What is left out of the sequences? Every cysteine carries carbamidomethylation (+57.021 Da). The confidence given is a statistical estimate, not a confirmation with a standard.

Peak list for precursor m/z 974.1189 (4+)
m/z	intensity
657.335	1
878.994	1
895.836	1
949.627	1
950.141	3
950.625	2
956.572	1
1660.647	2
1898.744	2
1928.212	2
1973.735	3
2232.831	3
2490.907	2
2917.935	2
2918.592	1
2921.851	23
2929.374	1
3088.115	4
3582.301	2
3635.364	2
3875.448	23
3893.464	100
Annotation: 895.836 -> b15^2, 949.627 -> prec-H3PO4^4, 1660.647 -> y29^2, 2232.831 -> y20, 2490.907 -> y22, 3635.364 -> y32, 3893.464 -> prec
Best candidate: EEEGEKEEEEGQEEEEEEDEGAKSDQAEEGGS(ph)EK, probability 0.40; else EEEGEKEEEEGQEEEEEEDEGAKS(ph)DQAEEGGSEK, probability 0.20; else another sequence or form, probability 0.40
Same sequence; the site is what is uncertain.

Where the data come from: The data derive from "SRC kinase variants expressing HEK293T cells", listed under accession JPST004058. The sample material stems from Homo sapiens. The sample: strain: HEK293T; material: cell lysate; extract: TiO2 phosphopeptide enrichment. For digestion, trypsin was used.